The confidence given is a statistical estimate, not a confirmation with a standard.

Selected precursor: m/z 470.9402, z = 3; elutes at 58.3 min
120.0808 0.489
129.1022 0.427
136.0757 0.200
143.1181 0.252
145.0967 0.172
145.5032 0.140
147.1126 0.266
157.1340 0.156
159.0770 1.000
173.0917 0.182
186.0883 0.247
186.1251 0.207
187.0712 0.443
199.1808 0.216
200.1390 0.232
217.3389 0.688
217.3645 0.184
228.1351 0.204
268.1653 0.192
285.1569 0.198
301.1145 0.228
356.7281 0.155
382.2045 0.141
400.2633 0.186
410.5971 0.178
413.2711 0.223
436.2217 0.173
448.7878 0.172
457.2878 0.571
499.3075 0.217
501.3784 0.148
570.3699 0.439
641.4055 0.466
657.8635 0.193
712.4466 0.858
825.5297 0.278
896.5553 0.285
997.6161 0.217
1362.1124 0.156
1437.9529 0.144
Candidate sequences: {"DANLTALAAIGPRK": "confident"}
PTMs: none
Elemental formula: C61H107N19O19
Monoisotopic mass: 1409.7991 Da
Mass error: -0.2 ppm
Backbone bonds with an ion: 11 of 13
Residues the ladder does not order: D1-A2, P12-R13
Fragment assignments:
a2: 159.0770
y7: 712.4466
y4: 457.2878
y6: 641.4055
b2: 187.0712
y5: 570.3699
y1-H2O: 129.1022
y8: 825.5297
y1: 147.1126
int AN: 186.0883
int NL-CO: 200.1390
b3: 301.1145
y8²⁺: 413.2711
y10²⁺: 499.3075
y10: 997.6161
int NL: 228.1351
int IGP: 268.1653
y3: 400.2633
int TA: 173.0917
int TA-CO: 145.0967
y9²⁺: 448.7878
y7²⁺: 356.7281

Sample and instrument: Organism of origin: Mus musculus. Conditions of this sample: strain: NRAS-mutated mouse melanoma cells; material: cultured melanoma cells; medium: HAM F-12 with 10% fetal bovine serum; extract: anti-ARAF immunoprecipitation, on-bead tryptic digest. Peptides were generated by digestion with trypsin. Fragmentation was carried out by HCD, with Q Exactive HF-X as the instrument.